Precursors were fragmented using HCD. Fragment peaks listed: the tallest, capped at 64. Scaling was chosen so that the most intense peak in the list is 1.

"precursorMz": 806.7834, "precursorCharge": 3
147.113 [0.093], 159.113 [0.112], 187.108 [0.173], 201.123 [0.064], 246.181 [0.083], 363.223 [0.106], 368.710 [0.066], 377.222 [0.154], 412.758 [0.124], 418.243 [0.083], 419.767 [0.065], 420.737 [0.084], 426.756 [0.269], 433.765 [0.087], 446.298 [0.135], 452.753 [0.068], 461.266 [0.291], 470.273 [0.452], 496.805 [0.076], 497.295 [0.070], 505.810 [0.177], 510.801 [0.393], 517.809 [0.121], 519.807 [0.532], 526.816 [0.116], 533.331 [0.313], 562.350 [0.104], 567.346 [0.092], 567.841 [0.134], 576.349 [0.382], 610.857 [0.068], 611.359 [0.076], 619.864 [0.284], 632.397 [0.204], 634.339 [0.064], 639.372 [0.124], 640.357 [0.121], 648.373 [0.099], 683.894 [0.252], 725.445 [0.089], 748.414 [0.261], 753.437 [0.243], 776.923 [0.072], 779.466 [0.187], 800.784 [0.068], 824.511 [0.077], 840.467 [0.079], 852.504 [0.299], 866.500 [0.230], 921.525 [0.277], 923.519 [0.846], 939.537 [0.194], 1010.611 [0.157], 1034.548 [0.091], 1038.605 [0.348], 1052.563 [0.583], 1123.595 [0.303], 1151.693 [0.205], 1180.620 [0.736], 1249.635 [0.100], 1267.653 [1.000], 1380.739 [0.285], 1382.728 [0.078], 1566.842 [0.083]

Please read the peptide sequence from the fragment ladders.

The neutral mass is 2417.328 Da for the 3+ precursor at m/z 806.7834.

y ladder as read from the C-terminus, with water plus a proton (19.018) as the base:
y1 147.113: +128.095 = K
y2 246.181: +99.068 = V
y4 446.298: +200.117 = a gap that may be L/I + S, or T + V (this step gives no order)
y5 533.331: +87.033 = S
y6 632.397: +99.066 = V
y7 779.466: +147.069 = F
y8 866.500: +87.034 = S
y9 923.519: +57.019 = G
y10 1052.563: +129.044 = E
y11 1123.595: +71.032 = A
y12 1180.620: +57.025 = G
y13 1267.653: +87.033 = S
y14 1380.739: +113.086 = L/I
y16 1566.842: +186.103 = a gap that may be S + V (this step gives no order)
Gap between the last y ion and the whole peptide (MH+): 851.49 = a gap (residues unknown)

Starting from a proton (1.007), the b series reads from the N-terminus:
b ion 640.357: +639.350 = a gap (residues unknown)
b ion 753.437: +113.080 = L/I
b ion 852.504: +99.067 = V
b ion 939.537: +87.033 = S
b ion 1038.605: +99.068 = V
b ion 1151.693: +113.088 = L/I

Together the steps give <gap 639.350>LVSVLSGAEGSFVS<gap 200.117>VK, with each open stretch written as its mass. L = Leu or Ile.

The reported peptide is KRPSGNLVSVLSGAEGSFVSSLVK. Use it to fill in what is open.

639.350 = KRPSGN (calculated 639.345)
200.117 = SL (calculated 200.116)
The peptide's calculated mass is 2417.328 Da.

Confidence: very strong
Explained peaks: 147.113 is y1, 246.181 is y2, 446.298 is y4, 533.331 is y5, 632.397 is y6, 779.466 is y7, 866.500 is y8, 923.519 is y9, 1052.563 is y10, 1123.595 is y11, 1180.620 is y12, 1267.653 is y13, 1380.739 is y14, 1566.842 is y16, 640.357 is b6, 753.437 is b7, 377.222 is b7 2+, 852.504 is b8, 426.756 is b8 2+, 939.537 is b9, 470.273 is b9 2+, 1038.605 is b10, 519.807 is b10 2+, 1151.693 is b11, 576.349 is b11 2+, 619.864 is b12 2+, 648.373 is b13 2+, 683.894 is b14 2+, 748.414 is b15 2+, 776.923 is b16 2+, 1034.548 is y10-H2O, 1249.635 is y13-H2O, 368.710 is b7-NH3 2+, 418.243 is b8-NH3 2+, 921.525 is b9-H2O, 461.266 is b9-H2O 2+, 510.801 is b10-H2O 2+, 567.346 is b11-H2O 2+, 567.841 is b11-NH3 2+, 610.857 is b12-H2O 2+, 639.372 is b13-H2O 2+, 725.445 is a7, 824.511 is a8, 1010.611 is a10, 800.784 is precursor-H2O 3+, 159.113 is internal-VS-CO, 187.108 is internal-VS, 201.123 is internal-LS, 611.359 is b12-H2O 2+ iso1